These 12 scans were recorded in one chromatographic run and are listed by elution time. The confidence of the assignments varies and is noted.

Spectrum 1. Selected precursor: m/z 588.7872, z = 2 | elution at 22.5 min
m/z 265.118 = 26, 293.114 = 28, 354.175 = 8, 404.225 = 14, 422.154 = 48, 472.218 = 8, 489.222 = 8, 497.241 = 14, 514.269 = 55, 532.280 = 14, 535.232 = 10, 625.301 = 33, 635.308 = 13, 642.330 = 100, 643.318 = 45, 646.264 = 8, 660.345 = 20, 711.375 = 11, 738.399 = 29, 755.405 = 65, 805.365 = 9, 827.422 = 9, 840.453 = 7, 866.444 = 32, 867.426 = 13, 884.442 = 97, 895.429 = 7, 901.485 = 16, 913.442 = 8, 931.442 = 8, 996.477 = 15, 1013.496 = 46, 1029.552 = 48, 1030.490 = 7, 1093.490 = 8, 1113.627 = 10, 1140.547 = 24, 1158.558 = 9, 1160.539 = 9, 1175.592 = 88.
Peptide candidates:
  YEELQQT(-h2o)AGR, about even, 55%
Peaks accounted for: a2 at 265.118, b2 at 293.114, b3 at 422.154, y5-NH3 at 497.241, y5 at 514.269, b4 at 535.232, y6-NH3 at 625.301, y6 at 642.330, b5-NH3 at 646.264, y7-NH3 at 738.399, y7 at 755.405, y8-H2O at 866.444, y8-NH3 at 867.426, y8 at 884.442, y9-NH3 at 996.477, y9 at 1013.496

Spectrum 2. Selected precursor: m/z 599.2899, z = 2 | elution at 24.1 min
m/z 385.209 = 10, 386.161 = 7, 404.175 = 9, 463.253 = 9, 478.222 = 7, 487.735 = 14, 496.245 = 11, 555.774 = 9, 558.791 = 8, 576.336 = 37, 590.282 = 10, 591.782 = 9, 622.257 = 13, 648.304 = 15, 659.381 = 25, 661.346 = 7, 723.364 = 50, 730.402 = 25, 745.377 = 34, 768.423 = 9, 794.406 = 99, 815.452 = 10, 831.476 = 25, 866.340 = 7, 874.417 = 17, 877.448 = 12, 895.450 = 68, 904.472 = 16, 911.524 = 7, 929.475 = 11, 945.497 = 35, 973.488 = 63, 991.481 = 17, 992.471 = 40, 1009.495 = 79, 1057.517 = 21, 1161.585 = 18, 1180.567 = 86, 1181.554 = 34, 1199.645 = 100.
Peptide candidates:
  STNTAM(ox)IQTSK, almost certain, 99%
Elemental formula: C47H84N14O20S | Calculated monoisotopic mass: 1196.5707 Da | Bond coverage: 7 of 10
Peaks accounted for: b4-H2O at 386.161, b4 at 404.175, y4 at 463.253, y9-H2O^2 at 496.245, y10^2 at 555.774, y5 at 576.336, prec-H2O^2 at 590.282, b6 at 622.257, y6 at 723.364, y7-CH4SO at 730.402, y7 at 794.406, y8-H2O at 877.448, y8 at 895.450, y9-CH4SO at 945.497, y9-H2O at 991.481, y9-NH3 at 992.471, y9 at 1009.495

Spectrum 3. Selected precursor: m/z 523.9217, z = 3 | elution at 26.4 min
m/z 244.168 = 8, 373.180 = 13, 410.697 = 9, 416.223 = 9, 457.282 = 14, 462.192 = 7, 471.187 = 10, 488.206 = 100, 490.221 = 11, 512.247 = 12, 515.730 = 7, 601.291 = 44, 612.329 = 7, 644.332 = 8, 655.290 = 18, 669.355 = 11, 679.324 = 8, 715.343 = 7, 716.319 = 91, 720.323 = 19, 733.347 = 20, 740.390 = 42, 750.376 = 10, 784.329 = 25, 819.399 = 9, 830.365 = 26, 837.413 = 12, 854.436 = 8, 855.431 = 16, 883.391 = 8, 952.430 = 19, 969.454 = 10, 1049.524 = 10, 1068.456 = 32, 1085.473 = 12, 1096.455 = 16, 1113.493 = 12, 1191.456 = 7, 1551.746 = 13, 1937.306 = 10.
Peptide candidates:
  RSEDLDNAT(-h2o)EVNPK, about even, 55%
  RSEDLDNATE(-h2o)VNPK, less likely, 30%
Peaks accounted for for the first candidate: y2 at 244.168, b3 at 373.180, y4 at 457.282, b4-NH3 at 471.187, b4 at 488.206, b5 at 601.291, b12-NH3^2 at 655.290, y6 at 669.355, b6 at 716.319, y7 at 740.390, b7 at 830.365, y8-NH3 at 837.413, y8 at 854.436, b8-H2O at 883.391, y9-NH3 at 952.430, y9 at 969.454, b10-NH3 at 1096.455, b10 at 1113.493

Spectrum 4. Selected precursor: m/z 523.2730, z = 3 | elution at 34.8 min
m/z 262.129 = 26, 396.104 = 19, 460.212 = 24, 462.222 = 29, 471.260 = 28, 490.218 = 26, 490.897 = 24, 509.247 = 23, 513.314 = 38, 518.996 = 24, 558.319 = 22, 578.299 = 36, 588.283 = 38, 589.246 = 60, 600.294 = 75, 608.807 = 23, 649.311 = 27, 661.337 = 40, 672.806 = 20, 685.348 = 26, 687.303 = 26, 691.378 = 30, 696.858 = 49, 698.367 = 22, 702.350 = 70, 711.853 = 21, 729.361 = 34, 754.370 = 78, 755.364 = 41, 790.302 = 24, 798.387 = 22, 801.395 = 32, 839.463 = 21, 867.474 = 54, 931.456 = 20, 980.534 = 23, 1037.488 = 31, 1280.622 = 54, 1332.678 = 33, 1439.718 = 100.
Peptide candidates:
  KVEQDPGLLQESS(-h2o)R, less likely, 10%
  KVEQDPGLLQES(-h2o)SR, less likely, 10%
  KVEQDPGLLQE(-h2o)SSR, less likely, 10%
Peaks accounted for for the first candidate: y4 at 460.212, y5 at 588.283, b5 at 600.294, y13-NH3^2 at 711.853, b7 at 754.370, a8 at 839.463, b8 at 867.474, b9 at 980.534, y13 at 1439.718

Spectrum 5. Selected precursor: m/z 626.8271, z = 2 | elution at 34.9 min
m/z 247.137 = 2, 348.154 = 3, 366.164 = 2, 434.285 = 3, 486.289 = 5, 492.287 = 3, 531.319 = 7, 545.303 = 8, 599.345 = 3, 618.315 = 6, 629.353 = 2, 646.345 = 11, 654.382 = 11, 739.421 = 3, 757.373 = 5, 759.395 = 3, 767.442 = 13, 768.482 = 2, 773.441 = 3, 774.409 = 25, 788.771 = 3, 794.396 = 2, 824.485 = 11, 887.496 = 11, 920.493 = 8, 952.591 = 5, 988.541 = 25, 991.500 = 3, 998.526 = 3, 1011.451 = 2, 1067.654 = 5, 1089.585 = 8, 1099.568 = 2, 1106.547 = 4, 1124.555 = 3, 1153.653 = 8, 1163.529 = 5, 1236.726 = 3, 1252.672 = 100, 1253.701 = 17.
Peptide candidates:
  YTTIQDLRDK, almost certain, 99%
Elemental formula: C54H89N15O19 | Calculated monoisotopic mass: 1251.6459 Da | Bond coverage: 7 of 9
Peaks accounted for: b3-H2O at 348.154, b3 at 366.164, y4 at 531.319, y9^2 at 545.303, prec-NH3^2 at 618.315, y5 at 646.345, y6-NH3 at 757.373, y6 at 774.409, y7 at 887.496, y8 at 988.541, y9 at 1089.585, b9 at 1106.547

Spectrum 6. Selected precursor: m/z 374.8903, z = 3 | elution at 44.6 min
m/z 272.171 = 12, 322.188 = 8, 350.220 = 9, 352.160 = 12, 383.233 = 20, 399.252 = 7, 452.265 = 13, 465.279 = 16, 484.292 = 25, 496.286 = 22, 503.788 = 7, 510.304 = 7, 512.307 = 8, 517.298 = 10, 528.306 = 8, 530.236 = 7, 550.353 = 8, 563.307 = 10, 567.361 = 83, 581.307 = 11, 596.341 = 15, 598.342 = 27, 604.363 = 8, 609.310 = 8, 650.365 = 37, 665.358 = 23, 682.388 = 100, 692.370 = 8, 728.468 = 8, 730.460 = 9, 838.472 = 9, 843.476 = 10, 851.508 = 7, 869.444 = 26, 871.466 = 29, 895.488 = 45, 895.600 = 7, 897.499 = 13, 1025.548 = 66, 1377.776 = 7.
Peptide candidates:
  VKGGVDVT(-h2o)LPR, more likely than not, 80%
Peaks accounted for: y2 at 272.171, y10-NH3^2 at 503.788, y10^2 at 512.307, y5 at 567.361, y6-NH3 at 665.358, y6 at 682.388, y8 at 838.472, b9 at 851.508, y9 at 895.488

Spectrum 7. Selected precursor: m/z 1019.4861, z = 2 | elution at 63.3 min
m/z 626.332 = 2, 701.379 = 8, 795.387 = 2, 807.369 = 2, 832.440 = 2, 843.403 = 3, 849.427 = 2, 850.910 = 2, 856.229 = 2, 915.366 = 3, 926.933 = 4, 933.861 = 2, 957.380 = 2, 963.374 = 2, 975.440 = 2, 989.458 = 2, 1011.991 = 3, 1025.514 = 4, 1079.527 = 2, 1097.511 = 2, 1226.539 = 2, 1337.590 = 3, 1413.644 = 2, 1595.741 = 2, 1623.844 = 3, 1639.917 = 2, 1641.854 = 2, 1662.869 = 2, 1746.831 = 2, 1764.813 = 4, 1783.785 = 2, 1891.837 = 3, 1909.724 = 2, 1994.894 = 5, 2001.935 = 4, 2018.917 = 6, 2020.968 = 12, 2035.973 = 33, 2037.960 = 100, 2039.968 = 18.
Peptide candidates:
  GQVGGQVSVEVDSAPGTDLAK + an aluminium ion in place of three protons (+23.958 Da) (site open), about even, 40%
Peaks accounted for: b7 at 626.332, y7 at 701.379, b9-NH3 at 795.387, y19^2 at 926.933, y11 at 1097.511, y12 at 1226.539, b14 at 1337.590, b20 at 1891.837, prec at 2037.960

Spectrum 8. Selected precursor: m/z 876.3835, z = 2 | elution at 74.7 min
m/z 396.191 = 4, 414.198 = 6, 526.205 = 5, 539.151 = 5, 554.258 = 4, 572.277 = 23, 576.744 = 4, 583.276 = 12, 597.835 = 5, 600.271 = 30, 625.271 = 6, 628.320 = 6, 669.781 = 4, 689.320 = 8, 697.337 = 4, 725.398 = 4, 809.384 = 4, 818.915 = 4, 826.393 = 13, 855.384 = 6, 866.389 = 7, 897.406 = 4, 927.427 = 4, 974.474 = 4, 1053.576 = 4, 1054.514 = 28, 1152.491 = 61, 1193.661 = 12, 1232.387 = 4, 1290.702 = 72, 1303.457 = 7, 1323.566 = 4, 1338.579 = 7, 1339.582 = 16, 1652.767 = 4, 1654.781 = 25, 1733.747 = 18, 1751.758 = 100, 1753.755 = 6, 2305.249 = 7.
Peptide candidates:
  AGGLDWPEATEVS(ph)PSR, about even, 60%
  AGGLDWPEATEVSPS(ph)R, less likely, 30%
Peaks accounted for for the first candidate: b5-H2O at 396.191, b5 at 414.198, y4 at 526.205, y10^2 at 576.744, b6 at 600.271, y5 at 625.271, y11^2 at 669.781, b7 at 697.337, b9 at 897.406, y10-H3PO4 at 1054.514, y10 at 1152.491, y11 at 1338.579, prec at 1751.758

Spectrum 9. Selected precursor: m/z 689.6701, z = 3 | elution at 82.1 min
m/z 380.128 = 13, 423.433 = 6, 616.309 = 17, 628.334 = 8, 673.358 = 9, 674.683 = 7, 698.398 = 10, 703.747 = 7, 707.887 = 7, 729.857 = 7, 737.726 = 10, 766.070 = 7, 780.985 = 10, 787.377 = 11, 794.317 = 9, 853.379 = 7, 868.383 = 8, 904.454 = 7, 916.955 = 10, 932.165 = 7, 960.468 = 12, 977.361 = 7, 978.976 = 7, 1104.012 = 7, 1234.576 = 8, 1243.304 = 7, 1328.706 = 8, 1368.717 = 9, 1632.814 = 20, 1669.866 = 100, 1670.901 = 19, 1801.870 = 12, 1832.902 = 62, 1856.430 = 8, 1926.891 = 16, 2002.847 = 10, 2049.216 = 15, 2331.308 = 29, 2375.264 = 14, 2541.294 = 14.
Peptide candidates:
  FSM(diox)PGFKGEGPEVDVTLPK, about even, 40%
Peaks accounted for: b3-H2O at 380.128, int PGFKGE at 616.309, y17^2 at 916.955, y18^2 at 960.468, y13 at 1368.717, y16 at 1669.866, y17 at 1832.902

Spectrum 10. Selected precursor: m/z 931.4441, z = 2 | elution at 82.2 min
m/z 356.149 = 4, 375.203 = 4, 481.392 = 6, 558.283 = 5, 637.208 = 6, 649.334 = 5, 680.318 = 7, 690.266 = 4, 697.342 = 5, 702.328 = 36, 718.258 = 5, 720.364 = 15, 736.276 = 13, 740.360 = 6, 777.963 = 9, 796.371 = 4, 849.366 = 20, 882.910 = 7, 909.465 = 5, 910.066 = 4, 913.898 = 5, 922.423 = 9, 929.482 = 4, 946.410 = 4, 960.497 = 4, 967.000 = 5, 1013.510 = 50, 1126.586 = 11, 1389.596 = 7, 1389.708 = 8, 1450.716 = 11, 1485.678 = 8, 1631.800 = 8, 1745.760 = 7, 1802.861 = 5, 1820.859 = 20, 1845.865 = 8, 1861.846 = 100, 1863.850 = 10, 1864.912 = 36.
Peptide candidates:
  DGDSVM(diox)VLPTIPEEEAK, about even, 40%
Peaks accounted for: b6 at 637.208, y6 at 702.328, b7-H2O at 718.258, b7 at 736.276, b8 at 849.366, prec-H2O^2 at 922.423, b9 at 946.410, y9 at 1013.510, y10 at 1126.586

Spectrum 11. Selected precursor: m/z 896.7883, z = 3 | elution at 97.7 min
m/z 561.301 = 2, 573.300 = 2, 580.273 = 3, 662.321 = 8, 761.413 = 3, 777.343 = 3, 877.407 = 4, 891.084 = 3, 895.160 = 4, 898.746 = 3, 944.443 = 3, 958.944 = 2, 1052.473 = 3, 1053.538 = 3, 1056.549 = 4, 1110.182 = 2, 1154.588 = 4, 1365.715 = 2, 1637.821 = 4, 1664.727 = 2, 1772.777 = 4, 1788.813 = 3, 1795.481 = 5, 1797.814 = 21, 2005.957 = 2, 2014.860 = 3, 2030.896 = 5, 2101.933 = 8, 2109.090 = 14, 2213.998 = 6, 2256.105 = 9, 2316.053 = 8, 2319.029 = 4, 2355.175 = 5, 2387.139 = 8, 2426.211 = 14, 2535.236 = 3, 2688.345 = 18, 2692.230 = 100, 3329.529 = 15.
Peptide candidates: unknown

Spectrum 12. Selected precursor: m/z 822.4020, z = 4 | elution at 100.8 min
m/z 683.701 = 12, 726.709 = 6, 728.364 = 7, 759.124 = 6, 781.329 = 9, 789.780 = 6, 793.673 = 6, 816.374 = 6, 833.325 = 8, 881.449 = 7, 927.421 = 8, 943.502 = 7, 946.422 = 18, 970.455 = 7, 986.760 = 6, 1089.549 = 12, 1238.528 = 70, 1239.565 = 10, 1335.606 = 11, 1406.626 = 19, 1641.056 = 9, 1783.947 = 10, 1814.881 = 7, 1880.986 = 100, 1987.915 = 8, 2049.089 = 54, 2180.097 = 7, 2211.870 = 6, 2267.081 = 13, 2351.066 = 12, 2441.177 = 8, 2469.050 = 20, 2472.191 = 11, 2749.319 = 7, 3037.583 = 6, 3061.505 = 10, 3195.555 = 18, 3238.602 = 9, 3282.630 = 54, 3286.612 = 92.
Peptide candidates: no reliable match

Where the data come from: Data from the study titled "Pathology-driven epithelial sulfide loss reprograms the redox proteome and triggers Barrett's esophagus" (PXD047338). Species: Homo sapiens. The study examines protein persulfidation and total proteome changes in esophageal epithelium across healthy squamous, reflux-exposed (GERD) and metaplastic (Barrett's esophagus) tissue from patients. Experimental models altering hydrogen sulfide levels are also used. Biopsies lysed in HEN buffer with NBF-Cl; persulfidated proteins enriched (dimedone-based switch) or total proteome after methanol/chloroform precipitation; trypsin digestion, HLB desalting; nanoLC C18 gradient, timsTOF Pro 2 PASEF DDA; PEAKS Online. Peptides were produced with trypsin as the protease. The experiment used timsTOF Pro 2 as its mass spectrometer.